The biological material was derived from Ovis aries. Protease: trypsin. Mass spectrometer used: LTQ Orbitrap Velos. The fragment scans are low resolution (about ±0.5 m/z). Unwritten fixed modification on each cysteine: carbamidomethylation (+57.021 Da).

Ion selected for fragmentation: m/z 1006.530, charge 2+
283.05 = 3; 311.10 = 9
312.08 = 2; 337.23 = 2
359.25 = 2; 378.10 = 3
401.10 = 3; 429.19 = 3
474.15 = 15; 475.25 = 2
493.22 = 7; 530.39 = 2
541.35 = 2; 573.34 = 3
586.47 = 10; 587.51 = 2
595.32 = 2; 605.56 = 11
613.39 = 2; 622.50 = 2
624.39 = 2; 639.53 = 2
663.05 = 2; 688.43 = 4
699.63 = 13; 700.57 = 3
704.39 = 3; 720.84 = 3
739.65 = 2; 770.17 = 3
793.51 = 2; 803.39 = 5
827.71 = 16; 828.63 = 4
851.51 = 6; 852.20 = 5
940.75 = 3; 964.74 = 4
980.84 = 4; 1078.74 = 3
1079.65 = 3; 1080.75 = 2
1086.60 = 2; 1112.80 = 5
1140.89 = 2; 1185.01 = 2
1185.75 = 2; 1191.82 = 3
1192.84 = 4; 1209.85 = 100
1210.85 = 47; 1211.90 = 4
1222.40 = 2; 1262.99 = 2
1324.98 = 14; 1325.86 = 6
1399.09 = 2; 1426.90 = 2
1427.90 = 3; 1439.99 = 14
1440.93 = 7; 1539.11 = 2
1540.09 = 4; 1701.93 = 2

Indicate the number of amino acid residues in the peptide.
The peptide has 17 residues.

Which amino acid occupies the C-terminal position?
Arginine (R)

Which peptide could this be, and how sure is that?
{"FYYVDDPDGLKINIIAR": "99%"}

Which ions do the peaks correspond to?
b2 = 311.10, y3 = 359.25, b3 = 474.15, b3 13C = 475.25, b4 = 573.34, y5 = 586.47, y5 13C = 587.51, y11(2+) = 605.56, b5 = 688.43, y6 = 699.63, y6 13C = 700.57, y14(2+) = 770.17, b6 = 803.39, y7 = 827.71, y7 13C = 828.63, y15(2+) = 851.51, y8 = 940.75, y9-NH3 = 980.84, y10 = 1112.80, b10 = 1185.75, y11-H2O = 1191.82, y11-NH3 = 1192.84, y11 = 1209.85, y11 13C = 1210.85, y12 = 1324.98, y12 13C = 1325.86, b12 = 1426.90, y13 = 1439.99, y13 13C = 1440.93, y14 = 1539.11, y15 = 1701.93

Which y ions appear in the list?
y3, y5, y6, y7, y8, y10, y11, y12, y13, y14 and y15.

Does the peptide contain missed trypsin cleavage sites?
Missed cleavage count: 1; located after K11.